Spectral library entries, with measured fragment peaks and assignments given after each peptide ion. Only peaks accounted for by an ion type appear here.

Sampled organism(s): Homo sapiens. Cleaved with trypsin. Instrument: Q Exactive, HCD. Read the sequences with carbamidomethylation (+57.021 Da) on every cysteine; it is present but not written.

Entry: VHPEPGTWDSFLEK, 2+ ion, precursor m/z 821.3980
> 120.081	11% [imm. F]
> 129.103	10% [y1-H2O]
> 130.086	3% [y1-NH3]
> 147.112	7% [y1]
> 159.091	16% [imm. W]
> 209.139	19% [a2]
> 237.135	100% [b2]
> 258.146	2% [y2-H2O]
> 389.240	2% [y3]
> 463.228	6% [b4]
> 560.279	14% [b5]
> 581.283	3% [y10-H2O^2+]
> 590.289	16% [y10^2+]
> 599.287	2% [b6-H2O]
> 623.347	6% [y5]
> 738.366	3% [y6]
> 763.359	7% [y13-NH3^2+]
> 924.442	6% [y7]
> 1007.483	7% [y8-H2O]
> 1179.564	30% [y10]
> 1405.665	35% [y12]
ID confidence: confident, 99%